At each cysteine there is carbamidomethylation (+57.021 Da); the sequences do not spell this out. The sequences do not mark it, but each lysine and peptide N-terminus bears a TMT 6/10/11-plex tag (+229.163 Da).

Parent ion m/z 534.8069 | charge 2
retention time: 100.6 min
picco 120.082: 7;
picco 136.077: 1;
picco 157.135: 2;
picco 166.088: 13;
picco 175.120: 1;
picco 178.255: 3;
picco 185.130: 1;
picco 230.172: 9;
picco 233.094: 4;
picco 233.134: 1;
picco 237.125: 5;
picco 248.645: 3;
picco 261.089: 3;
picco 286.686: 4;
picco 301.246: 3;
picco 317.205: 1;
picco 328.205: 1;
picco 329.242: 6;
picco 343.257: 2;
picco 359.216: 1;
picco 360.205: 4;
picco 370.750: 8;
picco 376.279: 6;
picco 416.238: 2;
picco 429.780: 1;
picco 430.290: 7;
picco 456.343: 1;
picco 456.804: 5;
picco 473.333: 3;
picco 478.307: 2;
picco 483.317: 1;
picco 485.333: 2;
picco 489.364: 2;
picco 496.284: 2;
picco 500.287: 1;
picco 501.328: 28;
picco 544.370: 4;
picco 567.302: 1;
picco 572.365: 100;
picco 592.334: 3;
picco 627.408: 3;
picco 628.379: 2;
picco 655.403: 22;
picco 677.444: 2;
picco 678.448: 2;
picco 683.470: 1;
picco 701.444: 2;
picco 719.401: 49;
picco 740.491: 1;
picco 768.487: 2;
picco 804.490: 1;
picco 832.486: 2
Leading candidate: VTAAM[+15.9949]IAF (prob. 0.99)
PTMs: oxidation on M5; Formula: C46[13C]4H82N9[15N]O13S; Calculated mass: 1067.5888 Da; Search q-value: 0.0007; Protein: Methyl-accepting chemotaxis sensory transducer (Dhaf_4040, B8FT34); Taxon: Desulfitobacterium hafniense; Observed mass: 1067.599 Da
Peak identities:
* 120.082 = immonium F
* 157.135 = int. IA-CO
* 166.088 = y1
* 185.130 = int. IA
* 230.172 = intact tag
* 237.125 = y2
* 301.246 = a1
* 329.242 = b1
* 430.290 = b2
* 473.333 = a3
* 483.317 = b3-H2O
* 501.328 = b3
* 544.370 = a4
* 572.365 = b4
* 655.403 = b5-CH4SO
* 719.401 = b5
* 768.487 = b6-CH4SO
* 804.490 = a6
* 832.486 = b6

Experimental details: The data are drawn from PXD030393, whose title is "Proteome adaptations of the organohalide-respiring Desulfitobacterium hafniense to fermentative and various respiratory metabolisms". The sample was taken from Desulfitobacterium hafniense DCB-2. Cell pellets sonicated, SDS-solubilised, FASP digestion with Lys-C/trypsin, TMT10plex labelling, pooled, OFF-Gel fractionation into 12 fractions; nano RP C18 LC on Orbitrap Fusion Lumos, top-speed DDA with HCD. The sample: strain: DCB-2; material: cells; extract: OFF-Gel peptide fraction; fraction: 07. The protein sample was treated with trypsin for digestion. Run on Orbitrap Fusion Lumos, fragmented with HCD.